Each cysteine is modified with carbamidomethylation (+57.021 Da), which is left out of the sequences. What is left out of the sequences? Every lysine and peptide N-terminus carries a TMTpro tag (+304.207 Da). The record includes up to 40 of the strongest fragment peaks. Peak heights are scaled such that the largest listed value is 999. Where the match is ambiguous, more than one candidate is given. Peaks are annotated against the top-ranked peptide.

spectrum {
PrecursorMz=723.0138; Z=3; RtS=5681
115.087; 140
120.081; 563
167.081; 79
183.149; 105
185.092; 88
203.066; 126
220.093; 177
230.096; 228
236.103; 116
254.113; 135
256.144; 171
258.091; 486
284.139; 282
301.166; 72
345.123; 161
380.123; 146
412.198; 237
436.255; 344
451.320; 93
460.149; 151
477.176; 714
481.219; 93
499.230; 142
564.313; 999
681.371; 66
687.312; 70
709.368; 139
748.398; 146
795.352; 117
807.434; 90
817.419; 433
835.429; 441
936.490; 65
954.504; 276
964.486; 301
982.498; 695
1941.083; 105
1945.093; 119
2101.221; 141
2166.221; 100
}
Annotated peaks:
b2: 564.313
y4: 477.176
b6: 982.498
imm. F: 120.081
internal-PC: 258.091
b5: 835.429
b5-H2O: 817.419
b1: 436.255
b6-H2O: 964.486
internal-PW: 284.139
a6: 954.504
internal-PWQ: 412.198
internal-PC-CO: 230.096
y2: 220.093
internal-PW-CO: 256.144
internal-PCS: 345.123
y4-NH3: 460.149
b4: 748.398
y3: 380.123
internal-PWQS: 499.230
internal-PWQSPL: 709.368
y2-NH3: 203.066
a5: 807.434
internal-PS: 185.092
internal-PS-H2O: 167.081
y6: 687.312
Best match: MQPSSFPWQSPLPCSN
Probability: 99%
PTMs: only the fixed ones; Formula: C90[13C]7H144N22[15N]2O28S2; Precursor error: -0.1 ppm; Explained intensity: 84%; Cleavages seen: 9 of 15; From protein: Oxysterol-binding protein (Osbpl6, A6HMH4); Location: 220-235; Species: Rattus norvegicus; Observed mass: 2166.020 Da; Peptide ends: one end was not made by the enzyme

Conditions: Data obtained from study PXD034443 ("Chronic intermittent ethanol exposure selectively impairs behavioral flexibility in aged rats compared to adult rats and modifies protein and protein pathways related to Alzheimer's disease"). The origin of the sample is Rattus norvegicus. Sample details: material: hippocampus; time: aged (70 weeks old at start); tmt mix: ethanol gavage and water gavage rats; fraction: 11. Protease: trypsin. Spectra were acquired on Q Exactive HF.